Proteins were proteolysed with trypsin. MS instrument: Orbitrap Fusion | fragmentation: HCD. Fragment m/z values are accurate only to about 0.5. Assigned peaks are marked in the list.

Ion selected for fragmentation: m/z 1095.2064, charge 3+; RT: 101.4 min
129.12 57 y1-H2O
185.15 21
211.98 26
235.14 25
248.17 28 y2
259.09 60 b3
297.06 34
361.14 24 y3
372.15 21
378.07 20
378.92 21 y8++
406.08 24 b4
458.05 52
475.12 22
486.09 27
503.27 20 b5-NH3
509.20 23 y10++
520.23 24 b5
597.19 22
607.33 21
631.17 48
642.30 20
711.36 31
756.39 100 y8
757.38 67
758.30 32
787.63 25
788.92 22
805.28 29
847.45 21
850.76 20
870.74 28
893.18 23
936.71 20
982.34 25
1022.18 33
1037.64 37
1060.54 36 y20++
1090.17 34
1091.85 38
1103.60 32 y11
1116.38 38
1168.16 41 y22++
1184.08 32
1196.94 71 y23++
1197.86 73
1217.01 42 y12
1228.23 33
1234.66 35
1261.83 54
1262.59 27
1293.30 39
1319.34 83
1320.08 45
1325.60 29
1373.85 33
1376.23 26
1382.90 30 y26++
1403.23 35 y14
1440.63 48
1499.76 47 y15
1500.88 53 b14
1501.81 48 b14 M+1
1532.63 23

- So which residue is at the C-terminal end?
  K (lysine).

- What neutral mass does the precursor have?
  From (m/z − 1.00728) × 3 we get 3282.597 Da.

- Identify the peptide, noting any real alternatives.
  SGNFNQDEGSETFSFHPSVISFLPGGLAITK
ID confidence: high

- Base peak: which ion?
  m/z 756.39 is identified as y8, representing the last 8 residues (PGGLAITK), charge 1+.

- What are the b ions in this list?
  b3, b4, b5 and b14.

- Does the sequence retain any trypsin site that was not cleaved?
  Zero missed sites.

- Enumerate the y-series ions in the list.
  y2, y3, y8, y10, y11, y12, y14, y15, y20, y22, y23 and y26.